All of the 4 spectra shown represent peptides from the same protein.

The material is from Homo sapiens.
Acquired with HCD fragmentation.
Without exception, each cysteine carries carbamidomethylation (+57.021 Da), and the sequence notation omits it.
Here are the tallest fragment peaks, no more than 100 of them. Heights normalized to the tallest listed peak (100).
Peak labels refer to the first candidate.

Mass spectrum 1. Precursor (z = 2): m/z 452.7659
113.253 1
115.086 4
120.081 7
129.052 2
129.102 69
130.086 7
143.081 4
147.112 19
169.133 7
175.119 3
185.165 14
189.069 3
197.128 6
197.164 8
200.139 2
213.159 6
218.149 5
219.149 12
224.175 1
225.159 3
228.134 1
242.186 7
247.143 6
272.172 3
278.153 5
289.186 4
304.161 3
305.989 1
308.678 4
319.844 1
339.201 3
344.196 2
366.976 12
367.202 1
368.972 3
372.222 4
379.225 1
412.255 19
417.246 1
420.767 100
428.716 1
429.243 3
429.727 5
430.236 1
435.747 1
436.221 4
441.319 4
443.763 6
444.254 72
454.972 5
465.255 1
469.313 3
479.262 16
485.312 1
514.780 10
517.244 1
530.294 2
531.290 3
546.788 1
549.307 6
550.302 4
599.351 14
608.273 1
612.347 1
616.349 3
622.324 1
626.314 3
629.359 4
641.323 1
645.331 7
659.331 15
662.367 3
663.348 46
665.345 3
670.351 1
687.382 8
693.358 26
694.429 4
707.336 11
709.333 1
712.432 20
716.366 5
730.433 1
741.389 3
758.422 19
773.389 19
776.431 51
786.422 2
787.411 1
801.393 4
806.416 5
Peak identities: y1 +K (147.11), y2 +A (218.15), y3 +A (289.19), y4 +M[+15.9949] (436.22), y5 +I (549.31), y6 +N (663.35), y7 +L (776.43), b2 +KL (242.19), b4 +NI (469.31), b5 +M[+15.9949] (616.35), b5++ (308.68), b6 +A (687.38), b6++ (344.20), b7 +A (758.42), y1-H2O (129.10), y1-NH3 (130.09), y2-H2O (200.14), y4-CH4SO (372.22), y6-CH4SO (599.35), y7-CH4SO (712.43), b2-H2O (224.18), b2-NH3 (225.16), b3-NH3 (339.20), b6-NH3 (670.35), b7-NH3 (741.39), a4 (441.32), prec-CH4SO++ (420.77), prec-H2O++ (443.76), prec-NH3++ (444.25)
First choice: KLNIM[+15.9949]AAK, 0.99

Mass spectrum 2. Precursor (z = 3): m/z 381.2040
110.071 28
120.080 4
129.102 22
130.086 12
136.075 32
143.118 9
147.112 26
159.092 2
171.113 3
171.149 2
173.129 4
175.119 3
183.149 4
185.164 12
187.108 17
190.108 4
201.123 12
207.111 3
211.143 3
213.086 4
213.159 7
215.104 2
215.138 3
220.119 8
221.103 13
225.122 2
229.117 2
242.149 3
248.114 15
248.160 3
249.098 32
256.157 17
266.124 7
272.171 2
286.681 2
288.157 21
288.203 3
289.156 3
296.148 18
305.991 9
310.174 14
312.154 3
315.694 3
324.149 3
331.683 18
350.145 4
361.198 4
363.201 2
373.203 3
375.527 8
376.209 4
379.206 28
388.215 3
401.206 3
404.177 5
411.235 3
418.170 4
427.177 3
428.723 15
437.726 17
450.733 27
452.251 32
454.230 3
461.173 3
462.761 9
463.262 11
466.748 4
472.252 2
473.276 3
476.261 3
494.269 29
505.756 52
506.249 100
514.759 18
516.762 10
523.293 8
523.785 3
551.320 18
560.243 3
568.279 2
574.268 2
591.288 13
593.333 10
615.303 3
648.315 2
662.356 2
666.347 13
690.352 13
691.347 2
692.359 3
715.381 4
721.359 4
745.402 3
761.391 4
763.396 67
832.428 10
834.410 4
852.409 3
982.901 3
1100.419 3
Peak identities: y1 +K (147.11), y2 +Y (310.17), y4 +AA (452.25), y5 +V (551.32), y6 +D (666.35), y7 +P (763.40), y8++ +H (450.73), y9++ +Q (514.76), b2 +LQ (242.15), b3 +H (379.21), b3++ (190.11), b4 +P (476.26), b5 +D (591.29), b5++ (296.15), b6 +V (690.35), b7 +A (761.39), b8 +A (832.43), y1-H2O (129.10), y1-NH3 (130.09), y3-H2O (363.20), y7-H2O++ (373.20), y9-H2O++ (505.76), y9-NH3++ (506.25), b2-NH3 (225.12), b3-H2O (361.20), b5-NH3 (574.27), a6 (662.36), prec-NH3+++ (375.53), internal VA-CO (143.12), internal VA (171.11), internal DV-CO (187.11), internal PD (213.09), internal DV (215.10), internal QH (266.12), internal PDV (312.15), internal HPD (350.15), internal PDVAA (454.23), imm(H) (110.07), imm(Y) (136.08)
First choice: LQHPDVAAYK, 0.99

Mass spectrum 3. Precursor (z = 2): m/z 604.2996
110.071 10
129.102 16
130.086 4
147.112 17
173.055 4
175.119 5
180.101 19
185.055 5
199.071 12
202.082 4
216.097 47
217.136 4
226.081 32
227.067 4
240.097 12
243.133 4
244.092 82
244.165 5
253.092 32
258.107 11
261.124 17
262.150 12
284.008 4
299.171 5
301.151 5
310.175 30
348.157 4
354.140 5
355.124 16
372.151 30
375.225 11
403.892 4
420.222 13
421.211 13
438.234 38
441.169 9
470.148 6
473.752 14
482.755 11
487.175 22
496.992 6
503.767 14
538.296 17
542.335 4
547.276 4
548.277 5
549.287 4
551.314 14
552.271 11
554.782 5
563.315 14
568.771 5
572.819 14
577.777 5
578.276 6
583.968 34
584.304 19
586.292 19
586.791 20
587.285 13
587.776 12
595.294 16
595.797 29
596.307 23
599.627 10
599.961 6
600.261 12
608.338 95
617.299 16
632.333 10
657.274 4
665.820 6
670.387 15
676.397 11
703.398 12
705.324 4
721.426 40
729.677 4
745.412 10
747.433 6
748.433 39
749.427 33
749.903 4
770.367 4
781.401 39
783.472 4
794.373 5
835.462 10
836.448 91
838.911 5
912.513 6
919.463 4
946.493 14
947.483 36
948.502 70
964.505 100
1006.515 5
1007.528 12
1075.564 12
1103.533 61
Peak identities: y1 +K (147.11), y2 +Y (310.18), y3 +Q (438.23), y4 +I (551.31), y5 +G (608.34), y6 +L (721.43), y7 +D (836.45), y8 +Q (964.51), y8++ (482.76), y9++ +E (547.28), b2 +NE (244.09), b3 +Q (372.15), b4 +D (487.18), b5 +L (600.26), b6 +G (657.27), b7 +I (770.37), y1-H2O (129.10), y1-NH3 (130.09), y3-H2O (420.22), y3-NH3 (421.21), y8-H2O (946.49), y8-NH3 (947.48), y8-H2O++ (473.75), b2-H2O (226.08), b2-NH3 (227.07), b3-H2O (354.14), b3-NH3 (355.12), b4-NH3 (470.15), a2 (216.10), prec-H2O++ (595.29), internal EQ-H2O (240.10), internal EQ (258.11), internal GIQ (299.17)
First choice: NEQDLGIQYK, 0.99

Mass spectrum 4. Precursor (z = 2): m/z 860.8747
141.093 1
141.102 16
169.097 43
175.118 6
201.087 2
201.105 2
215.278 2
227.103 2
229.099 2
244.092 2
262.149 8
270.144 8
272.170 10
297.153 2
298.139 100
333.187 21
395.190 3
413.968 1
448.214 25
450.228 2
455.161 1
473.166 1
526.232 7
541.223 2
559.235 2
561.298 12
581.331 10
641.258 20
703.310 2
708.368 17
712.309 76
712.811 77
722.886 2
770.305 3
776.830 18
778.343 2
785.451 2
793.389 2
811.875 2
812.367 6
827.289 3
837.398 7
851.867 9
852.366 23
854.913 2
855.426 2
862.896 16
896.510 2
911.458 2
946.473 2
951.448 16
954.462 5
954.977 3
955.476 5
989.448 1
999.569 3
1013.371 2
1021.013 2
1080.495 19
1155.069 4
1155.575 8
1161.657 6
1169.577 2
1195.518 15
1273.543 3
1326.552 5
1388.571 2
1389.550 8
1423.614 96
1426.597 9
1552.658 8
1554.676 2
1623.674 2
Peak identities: y1 +R (175.12), y2 +S (262.15), y3 +A (333.19), y4 +D (448.21), y5 +I (561.30), y6 +F (708.37), y7 +E (837.40), y8 +N (951.45), y9 +E (1080.50), y10 +D (1195.52), y11 +M (1326.55), y12 +P (1423.61), y12++ (712.31), y13 +Q[+0.9840] (1552.66), y13++ (776.83), y14 +A (1623.67), b2 +PA (169.10), b3 +Q[+0.9840] (298.14), b4 +P (395.19), b5 +M (526.23), b6 +D (641.26), b7 +E (770.31), b11 (1273.54), b12 +D (1388.57), y12-H2O++ (703.31), a2 (141.10), a3 (270.14), prec-H2O++ (851.87), prec-NH3++ (852.37), internal AQ[+0.9840] (201.09), internal PM-CO (201.11), internal Q[+0.9840]P (227.10), internal PM (229.10), internal EN (244.09), internal Q[+0.9840]PMD (473.17), y12++ iso1 (712.81)
First choice: PAQ[+0.9840]PMDENEFIDASR, 0.99

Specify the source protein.
Catenin alpha-1 (CTNNA1, P35221).

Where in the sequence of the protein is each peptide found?
NEQDLGIQYK (169-178), KLNIMAAK (186-193), LQHPDVAAYK (229-238), PAQPMDENEFIDASR (602-616).

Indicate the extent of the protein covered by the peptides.
43 of its 906 residues (5%).